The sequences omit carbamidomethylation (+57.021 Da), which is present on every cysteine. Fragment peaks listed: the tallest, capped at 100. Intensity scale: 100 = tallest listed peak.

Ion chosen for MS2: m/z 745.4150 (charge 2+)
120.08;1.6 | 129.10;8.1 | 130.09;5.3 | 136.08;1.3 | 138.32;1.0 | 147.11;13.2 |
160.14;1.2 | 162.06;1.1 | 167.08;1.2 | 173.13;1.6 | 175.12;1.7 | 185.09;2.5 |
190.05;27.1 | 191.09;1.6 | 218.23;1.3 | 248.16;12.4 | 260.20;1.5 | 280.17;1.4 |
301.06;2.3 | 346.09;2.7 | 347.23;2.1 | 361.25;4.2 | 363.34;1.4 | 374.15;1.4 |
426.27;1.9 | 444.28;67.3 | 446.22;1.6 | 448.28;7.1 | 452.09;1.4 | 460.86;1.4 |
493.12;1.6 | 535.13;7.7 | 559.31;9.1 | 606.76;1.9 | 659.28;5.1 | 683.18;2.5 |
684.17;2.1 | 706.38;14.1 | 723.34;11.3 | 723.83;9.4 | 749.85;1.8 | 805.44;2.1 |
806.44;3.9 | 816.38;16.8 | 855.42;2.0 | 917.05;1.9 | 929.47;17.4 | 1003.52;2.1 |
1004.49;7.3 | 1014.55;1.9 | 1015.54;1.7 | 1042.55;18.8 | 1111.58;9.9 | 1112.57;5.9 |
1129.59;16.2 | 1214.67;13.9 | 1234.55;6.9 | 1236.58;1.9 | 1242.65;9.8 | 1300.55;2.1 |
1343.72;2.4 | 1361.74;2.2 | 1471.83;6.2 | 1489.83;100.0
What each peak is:
m/z 147.11: y(1) +K
m/z 248.16: y(2) +T
m/z 361.25: y(3) +L
m/z 448.28: y(4) +S
m/z 816.38: b(8)
m/z 929.47: b(9) +I
m/z 1042.55: b(10) +I
m/z 1129.59: b(11) +S
m/z 1343.72: b(13) +LT
m/z 129.10: y(1)-H2O
m/z 130.09: y(1)-NH3
m/z 1111.58: b(11)-H2O
m/z 1112.57: b(11)-NH3
m/z 1014.55: a(10)
m/z 1489.83: precursor
Putative peptide: GSSALREDIISLTK, 90%
Modifications: none | Formula: C63H112N18O23 | Monoisotopic mass: 1488.8148 Da | Error: +0.5 ppm | Share of listed intensity explained: 48% | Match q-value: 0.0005 | Neutral mass: 1488.815 Da | Residues the ladder does not order: G1-D8

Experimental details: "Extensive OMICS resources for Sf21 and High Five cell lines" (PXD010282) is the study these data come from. Species in the dataset: Spodoptera frugiperda and Trichoplusia ni. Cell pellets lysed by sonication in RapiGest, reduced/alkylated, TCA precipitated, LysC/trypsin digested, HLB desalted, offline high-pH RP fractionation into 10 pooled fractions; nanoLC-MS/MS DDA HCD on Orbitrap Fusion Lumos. Recorded for this sample: strain: High Five; material: cells; extract: tryptic peptides, high pH reversed-phase prefractionated; method: MaxQuant Andromeda peak list, HCD FTMS. The peptides come from proteins digested with trypsin. Multiply charged fragments may be listed at their singly charged m/z, since the data were charge-deconvoluted.